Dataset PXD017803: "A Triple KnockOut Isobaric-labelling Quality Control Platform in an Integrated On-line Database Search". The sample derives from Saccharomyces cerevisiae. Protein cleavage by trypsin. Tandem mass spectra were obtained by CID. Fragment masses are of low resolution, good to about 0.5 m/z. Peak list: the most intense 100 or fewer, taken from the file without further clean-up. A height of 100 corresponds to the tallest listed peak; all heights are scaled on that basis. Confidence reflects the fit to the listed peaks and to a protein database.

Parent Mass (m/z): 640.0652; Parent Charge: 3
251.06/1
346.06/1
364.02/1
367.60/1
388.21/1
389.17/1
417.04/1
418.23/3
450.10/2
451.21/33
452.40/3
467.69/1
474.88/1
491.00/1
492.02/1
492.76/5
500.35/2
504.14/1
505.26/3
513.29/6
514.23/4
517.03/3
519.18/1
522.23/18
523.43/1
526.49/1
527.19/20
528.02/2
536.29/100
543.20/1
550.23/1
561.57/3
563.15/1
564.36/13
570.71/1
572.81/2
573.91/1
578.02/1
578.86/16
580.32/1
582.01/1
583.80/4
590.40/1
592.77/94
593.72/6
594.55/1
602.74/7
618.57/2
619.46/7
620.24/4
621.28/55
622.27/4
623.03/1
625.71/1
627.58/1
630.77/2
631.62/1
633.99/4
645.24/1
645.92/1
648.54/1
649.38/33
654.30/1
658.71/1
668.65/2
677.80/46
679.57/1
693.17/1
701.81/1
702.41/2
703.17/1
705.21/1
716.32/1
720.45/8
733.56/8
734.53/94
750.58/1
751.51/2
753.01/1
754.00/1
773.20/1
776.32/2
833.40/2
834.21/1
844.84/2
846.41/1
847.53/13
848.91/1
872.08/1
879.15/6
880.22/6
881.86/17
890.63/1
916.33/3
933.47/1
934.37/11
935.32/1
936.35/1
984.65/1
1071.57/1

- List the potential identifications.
  [iTRAQ8plex]-IVQMGTHILGIK[iTRAQ8plex] - high

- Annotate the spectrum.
  y1 at 451.21; y2 at 564.36; y3 at 621.28; y5 at 847.53; y6²⁺ at 492.76; b1 at 418.23; b4 at 776.32; b6 at 934.37; b7²⁺ at 536.29; b8²⁺ at 592.77; b9²⁺ at 649.38; b10²⁺ at 677.80; b7-H2O²⁺ at 527.19; b8-H2O²⁺ at 583.80; y4 or b11²⁺ at 734.53; y1 isotope at 452.40; y3 isotope at 622.27; b6 isotope at 935.32

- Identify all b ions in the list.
  b1, b4, b6, b7, b8, b9 and b10.

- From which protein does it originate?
  Pyruvate carboxylase 1 (PYC1, P11154), residues 723 to 734 (not unique: other genes encoding it, 1).

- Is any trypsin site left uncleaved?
  None.

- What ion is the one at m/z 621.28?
  m/z 621.28 is y3: the last 3 residues (GIK), charge 1+.